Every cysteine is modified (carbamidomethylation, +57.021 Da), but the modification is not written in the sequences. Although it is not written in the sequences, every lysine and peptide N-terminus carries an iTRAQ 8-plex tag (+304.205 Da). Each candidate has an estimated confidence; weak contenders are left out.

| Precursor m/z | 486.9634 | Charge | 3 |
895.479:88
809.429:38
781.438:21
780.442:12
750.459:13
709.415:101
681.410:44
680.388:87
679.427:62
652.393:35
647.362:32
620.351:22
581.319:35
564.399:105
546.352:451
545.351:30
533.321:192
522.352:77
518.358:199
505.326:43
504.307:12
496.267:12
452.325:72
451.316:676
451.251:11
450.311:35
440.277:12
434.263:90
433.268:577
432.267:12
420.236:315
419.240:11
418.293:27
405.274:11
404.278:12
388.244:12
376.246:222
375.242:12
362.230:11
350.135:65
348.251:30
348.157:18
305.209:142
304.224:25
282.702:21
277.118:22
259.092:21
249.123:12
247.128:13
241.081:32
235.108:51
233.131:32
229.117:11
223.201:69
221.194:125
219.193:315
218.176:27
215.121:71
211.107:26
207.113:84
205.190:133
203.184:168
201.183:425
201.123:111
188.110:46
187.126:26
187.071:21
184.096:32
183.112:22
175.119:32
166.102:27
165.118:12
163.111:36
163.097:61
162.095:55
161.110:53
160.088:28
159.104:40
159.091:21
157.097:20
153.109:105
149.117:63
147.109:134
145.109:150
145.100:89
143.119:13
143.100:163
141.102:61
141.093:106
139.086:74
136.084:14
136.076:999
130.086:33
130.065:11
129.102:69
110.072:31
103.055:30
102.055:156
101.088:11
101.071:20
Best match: AGIYADIK
Chance of being right: 0.99
Elemental formula: C53[13C]14H111N15[15N]2O18; Calculated mass: 1457.8703 Da; Precursor mass error: -1.3 ppm; Intensity explained: 49%; Bond coverage: 7 of 7; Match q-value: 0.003; From protein: Small ribosomal subunit protein bS21 (rpsU, B0JIQ1); Protein's organism: Microcystis aeruginosa
Identified fragments:
mz,ion
136.076,imm. Y
451.316,y1
433.268,b2
546.352,b3
376.246,b1
518.358,a3
533.321,y7-18^2+
305.209,cleaved tag
201.123,DI-28 internal
564.399,y2
709.415,b4
895.479,b6
207.113,YA-28 internal
350.135,YAD internal
679.427,y3
235.108,YA internal
348.251,a1
282.702,y2^2+
187.071,AD internal
750.459,y4
780.442,b5
405.274,a2
229.117,DI internal

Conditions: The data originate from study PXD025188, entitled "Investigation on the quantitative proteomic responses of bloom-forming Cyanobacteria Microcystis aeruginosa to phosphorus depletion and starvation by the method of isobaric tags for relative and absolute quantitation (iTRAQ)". The sample was prepared from Microcystis aeruginosa. The study asks how phosphorus limitation changes the proteome of the bloom-forming cyanobacterium Microcystis aeruginosa FACHB-905 and its microcystin production. Cultures were grown for 7 days at 5.4, 0.054 or 0 mg/L phosphorus, and biological replicates were combined in one 8-plex iTRAQ experiment. The runs are the 15 SCX fractions of that single labelled mixture. Conditions of this sample: strain: FACHB-905; material: cells; medium: BG-11 with varied phosphorus; time: 7 days; mixed conditions: phosphorus 5.4 mg/L (2 replicates), 0.054 mg/L (3 replicates), 0 mg/L (3 replicates); fraction: SCX fraction 8. Proteins were subjected to digestion with trypsin. For these measurements the instrument was Q Exactive HF and fragmentation was done by HCD.